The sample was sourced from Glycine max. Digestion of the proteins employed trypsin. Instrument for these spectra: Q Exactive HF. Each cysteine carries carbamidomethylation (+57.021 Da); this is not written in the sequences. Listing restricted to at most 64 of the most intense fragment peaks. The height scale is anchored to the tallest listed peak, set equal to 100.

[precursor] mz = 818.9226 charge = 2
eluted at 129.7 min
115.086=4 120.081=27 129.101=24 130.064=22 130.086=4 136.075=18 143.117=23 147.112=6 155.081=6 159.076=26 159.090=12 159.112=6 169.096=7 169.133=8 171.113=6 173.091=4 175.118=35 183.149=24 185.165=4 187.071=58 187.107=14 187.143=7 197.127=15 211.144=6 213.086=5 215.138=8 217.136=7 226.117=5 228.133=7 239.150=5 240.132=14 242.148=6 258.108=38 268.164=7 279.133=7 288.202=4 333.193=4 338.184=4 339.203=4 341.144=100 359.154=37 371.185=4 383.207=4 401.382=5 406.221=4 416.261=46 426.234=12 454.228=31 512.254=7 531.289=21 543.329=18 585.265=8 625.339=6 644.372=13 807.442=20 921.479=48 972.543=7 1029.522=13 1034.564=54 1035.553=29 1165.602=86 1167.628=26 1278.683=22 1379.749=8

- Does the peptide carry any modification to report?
  No, none.

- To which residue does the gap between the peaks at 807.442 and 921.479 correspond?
  The gap equals 114.037 and corresponds to asparagine (N), which has a residue mass of 114.043.

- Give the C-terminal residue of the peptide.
  Arginine (R).

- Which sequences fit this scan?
  DAATIMINYIDQIR
Estimated probability: 0.99

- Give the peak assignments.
  136.075 [Imm-Y], 155.081 [internal AT-H2O], 159.076 [a2], 173.091 [internal AT], 175.118 [y1], 187.071 [b2], 187.143 [internal TI-CO], 197.127 [internal TI-H2O], 215.138 [internal TI], 228.133 [internal IN], 242.148 [internal QI], 258.108 [b3], 288.202 [y2], 341.144 [b4-H2O], 359.154 [b4], 416.261 [y3], 454.228 [b5-H2O], 531.289 [y4], 585.265 [b6-H2O], 644.372 [y5], 807.442 [y6], 921.479 [y7], 1034.564 [y8], 1165.602 [y9], 1278.683 [y10], 1379.749 [y11]

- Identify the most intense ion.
  m/z 341.144 is identified as b4-H2O, representing the first 4 residues (DAAT), charge 1+ after loss of water.

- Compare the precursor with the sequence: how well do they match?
  From the calculated m/z, 818.9218, an error of +1.0 ppm follows.

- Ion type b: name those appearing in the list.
  b2, b3 and b4.